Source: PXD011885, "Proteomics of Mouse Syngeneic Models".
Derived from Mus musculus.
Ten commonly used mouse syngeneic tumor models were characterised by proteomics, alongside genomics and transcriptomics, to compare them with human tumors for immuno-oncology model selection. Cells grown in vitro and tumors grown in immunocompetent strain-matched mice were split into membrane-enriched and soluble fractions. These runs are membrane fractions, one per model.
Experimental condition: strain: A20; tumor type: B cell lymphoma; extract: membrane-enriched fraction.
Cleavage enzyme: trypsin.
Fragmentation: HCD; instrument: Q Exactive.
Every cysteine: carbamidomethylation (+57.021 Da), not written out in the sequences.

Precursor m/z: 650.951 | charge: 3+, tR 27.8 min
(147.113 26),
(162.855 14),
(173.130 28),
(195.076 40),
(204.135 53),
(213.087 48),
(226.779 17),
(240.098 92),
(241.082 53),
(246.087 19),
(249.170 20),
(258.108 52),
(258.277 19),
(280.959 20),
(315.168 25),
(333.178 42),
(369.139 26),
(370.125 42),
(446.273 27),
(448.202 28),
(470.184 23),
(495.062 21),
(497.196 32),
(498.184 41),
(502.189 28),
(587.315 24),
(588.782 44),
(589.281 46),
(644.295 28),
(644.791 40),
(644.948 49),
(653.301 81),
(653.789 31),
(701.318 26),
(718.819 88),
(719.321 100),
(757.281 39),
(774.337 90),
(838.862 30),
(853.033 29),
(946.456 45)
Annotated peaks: 147.113: y1 +K, 204.135: y2 +G, 333.178: y3 +E, 448.202: y4 +D, 946.456: y8, 588.782: y10^2+ +TE, 653.301: y11^2+ +E, 718.819: y12^2+ +M, 258.108: b2 +QE, 315.168: y3-H2O, 644.295: y11-H2O^2+, 644.791: y11-NH3^2+, 774.337: y13-NH3^2+, 838.862: y14-NH3^2+, 240.098: b2-H2O, 241.082: b2-NH3, 369.139: b3-H2O, 370.125: b3-NH3, 497.196: b4-H2O, 498.184: b4-NH3, 757.281: b6-H2O, 644.948: prec-H2O^3+, 589.281: y10^2+ iso1, 719.321: y12^2+ iso1
Top candidate: QEEQMETEQQNKDEGK (confidence 0.99)
Molecular formula: C76H123N23O35S; Backbone bonds with an ion: 9 of 15; Protein: PC4 and SFRS1-interacting protein (Psip1, Q99JF8); Species: Mus musculus